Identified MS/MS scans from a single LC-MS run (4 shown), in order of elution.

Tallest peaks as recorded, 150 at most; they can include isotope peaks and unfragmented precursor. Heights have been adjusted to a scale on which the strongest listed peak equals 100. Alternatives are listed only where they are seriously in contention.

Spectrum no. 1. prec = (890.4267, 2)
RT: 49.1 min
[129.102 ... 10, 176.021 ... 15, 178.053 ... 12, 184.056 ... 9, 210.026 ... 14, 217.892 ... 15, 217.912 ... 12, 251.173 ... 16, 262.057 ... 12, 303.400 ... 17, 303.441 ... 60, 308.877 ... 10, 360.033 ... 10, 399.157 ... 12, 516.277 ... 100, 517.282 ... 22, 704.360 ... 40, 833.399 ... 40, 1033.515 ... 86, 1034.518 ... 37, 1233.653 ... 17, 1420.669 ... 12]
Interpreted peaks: 516.277 (y6), 704.360 (y8 +ST), 833.399 (y9 +E), 1033.515 (y11 +SI), 129.102 (y1-H2O), 517.282 (y6+i), 1034.518 (y11+i)
Likeliest peptide: SGSGAGESISIESTPGGASK selected as M+1 (confidence 90%)
Molecular formula: C71H119N21O32
Calculated monoisotopic mass: 1777.8330 Da
Intensity explained: 58%
Species: Drosophila virilis

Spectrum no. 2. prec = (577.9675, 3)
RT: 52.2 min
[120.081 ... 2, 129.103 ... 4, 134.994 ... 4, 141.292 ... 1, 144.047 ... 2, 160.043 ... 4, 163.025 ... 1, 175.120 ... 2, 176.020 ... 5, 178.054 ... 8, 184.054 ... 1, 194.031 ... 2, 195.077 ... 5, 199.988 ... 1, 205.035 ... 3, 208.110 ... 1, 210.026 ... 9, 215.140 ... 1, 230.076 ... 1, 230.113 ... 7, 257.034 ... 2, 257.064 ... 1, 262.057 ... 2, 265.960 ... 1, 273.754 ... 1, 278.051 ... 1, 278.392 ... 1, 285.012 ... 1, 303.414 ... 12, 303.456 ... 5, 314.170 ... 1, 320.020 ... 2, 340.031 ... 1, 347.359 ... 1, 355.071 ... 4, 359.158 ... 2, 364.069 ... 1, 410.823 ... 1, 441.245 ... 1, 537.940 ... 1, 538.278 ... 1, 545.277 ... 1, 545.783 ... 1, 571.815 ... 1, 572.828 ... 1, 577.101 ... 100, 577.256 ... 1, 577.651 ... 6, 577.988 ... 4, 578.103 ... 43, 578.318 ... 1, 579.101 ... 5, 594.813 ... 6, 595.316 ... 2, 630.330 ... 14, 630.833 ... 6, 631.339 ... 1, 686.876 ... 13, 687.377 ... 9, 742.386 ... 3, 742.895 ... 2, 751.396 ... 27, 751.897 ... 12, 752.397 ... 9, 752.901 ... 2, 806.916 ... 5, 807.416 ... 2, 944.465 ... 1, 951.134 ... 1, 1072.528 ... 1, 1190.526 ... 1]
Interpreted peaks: 175.120 (y1 +R), 545.277 (y8²⁺), 594.813 (y9²⁺ +V), 630.330 (y10²⁺ +A), 686.876 (y11²⁺ +I), 751.396 (y12²⁺ +E), 230.113 (b2 +TQ), 359.158 (b3 +E), 944.465 (y7-NH3), 1072.528 (y8-NH3), 742.386 (y12-H2O²⁺), 806.916 (y13-NH3²⁺), 314.170 (int. EIA), 545.783 (y8²⁺+i), 595.316 (y9²⁺+i), 630.833 (y10²⁺+i), 631.339 (y10²⁺+2i), 687.377 (y11²⁺+i), 751.897 (y12²⁺+i), 752.397 (y12²⁺+2i), 752.901 (y12²⁺+3i), 807.416 (y13-NH3²⁺+i)
Likeliest peptide: TQEIAVQEQEIMRR selected as M+1 (confidence 90%)
Molecular formula: C71H123N23O25S
Calculated monoisotopic mass: 1729.8781 Da
Intensity explained: 32%
Species: Drosophila virilis

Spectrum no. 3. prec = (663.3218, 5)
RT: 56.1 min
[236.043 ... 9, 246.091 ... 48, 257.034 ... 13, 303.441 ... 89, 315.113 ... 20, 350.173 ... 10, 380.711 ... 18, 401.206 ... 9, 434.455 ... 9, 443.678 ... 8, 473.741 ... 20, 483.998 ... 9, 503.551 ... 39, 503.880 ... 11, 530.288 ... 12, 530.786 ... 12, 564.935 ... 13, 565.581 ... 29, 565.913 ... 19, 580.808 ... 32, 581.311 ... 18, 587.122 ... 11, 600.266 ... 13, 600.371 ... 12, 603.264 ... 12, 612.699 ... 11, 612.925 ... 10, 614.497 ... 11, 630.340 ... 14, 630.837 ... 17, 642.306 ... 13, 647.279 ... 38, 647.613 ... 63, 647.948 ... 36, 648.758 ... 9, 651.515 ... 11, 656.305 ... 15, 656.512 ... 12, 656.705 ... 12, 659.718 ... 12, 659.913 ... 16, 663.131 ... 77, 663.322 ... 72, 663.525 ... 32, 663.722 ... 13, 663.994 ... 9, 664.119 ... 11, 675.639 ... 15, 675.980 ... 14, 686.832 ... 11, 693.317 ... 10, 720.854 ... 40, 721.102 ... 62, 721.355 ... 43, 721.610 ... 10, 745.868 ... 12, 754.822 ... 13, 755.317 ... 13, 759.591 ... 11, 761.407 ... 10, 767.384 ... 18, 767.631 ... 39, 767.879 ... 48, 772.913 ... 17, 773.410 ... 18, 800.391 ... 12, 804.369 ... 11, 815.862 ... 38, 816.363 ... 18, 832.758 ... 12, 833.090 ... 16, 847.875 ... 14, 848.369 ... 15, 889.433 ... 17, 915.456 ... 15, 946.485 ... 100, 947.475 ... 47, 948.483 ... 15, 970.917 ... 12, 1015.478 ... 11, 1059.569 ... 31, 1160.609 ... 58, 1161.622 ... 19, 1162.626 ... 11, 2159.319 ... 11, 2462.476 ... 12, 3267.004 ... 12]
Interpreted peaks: 600.371 (y5), 380.711 (y6²⁺ +C(+57.02)), 946.485 (y8 +GE), 473.741 (y8²⁺), 1059.569 (y9 +I), 530.288 (y9²⁺), 1160.609 (y10 +T), 580.808 (y10²⁺), 630.340 (y11²⁺ +V), 772.913 (y14²⁺ +GDI), 832.758 (y22³⁺), 246.091 (b2 +NM), 815.862 (b14²⁺), 647.279 (b17³⁺ +HGD), 315.113 (b3-H2O), 659.718 (parent-NH3⁵⁺), 401.206 (int. TIGE), 530.786 (y9²⁺+i), 581.311 (y10²⁺+i), 630.837 (y11²⁺+i), 647.613 (b17³⁺+i), 647.948 (b17³⁺+2i), 659.913 (parent-NH3⁵⁺+i), 773.410 (y14²⁺+i), 816.363 (b14²⁺+i), 833.090 (y22³⁺+i), 1161.622 (y10+i), 1162.626 (y10+2i)
Likeliest peptide: NMSVHC(+57.02)SPAFRDVEHGDIVTIGEC(+57.02)RPLSK selected as M+1 (confidence 90%)
Molecular formula: C139H223N43O45S3
Calculated monoisotopic mass: 3310.5645 Da
Intensity explained: 38%
Species: Drosophila virilis

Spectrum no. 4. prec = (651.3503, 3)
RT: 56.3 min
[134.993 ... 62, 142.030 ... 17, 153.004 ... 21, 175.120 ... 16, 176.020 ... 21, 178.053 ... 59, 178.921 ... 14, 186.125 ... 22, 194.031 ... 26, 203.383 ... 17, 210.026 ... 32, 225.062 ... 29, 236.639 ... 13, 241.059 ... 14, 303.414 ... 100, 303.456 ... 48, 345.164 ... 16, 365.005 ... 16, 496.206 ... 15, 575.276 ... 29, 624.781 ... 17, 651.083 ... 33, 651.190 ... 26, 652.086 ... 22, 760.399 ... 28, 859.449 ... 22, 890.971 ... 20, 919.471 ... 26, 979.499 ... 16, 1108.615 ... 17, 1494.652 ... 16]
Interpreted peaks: 175.120 (y1 +R), 575.276 (y5), 760.399 (y7 +GK), 859.449 (y8 +V), 890.971 (y17²⁺), 919.471 (y18²⁺ +G), 979.499 (b10)
Likeliest peptide: IGSAEAHAIELVGKAEAER selected as M+1 (confidence 90%)
Molecular formula: C83H139N25O29
Calculated monoisotopic mass: 1950.0171 Da
Intensity explained: 19%
Species: Drosophila virilis

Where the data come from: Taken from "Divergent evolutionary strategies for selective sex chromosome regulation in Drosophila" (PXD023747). The sample originates from Drosophila virilis. Recorded for this sample: treatment: FLAG pull-down of MSL2vir-FLAG; extract: anti-FLAG affinity purification, on-bead tryptic digest. Peptides were generated by digestion with trypsin. The fragmentation method was HCD, and the measurements were made on Q Exactive HF.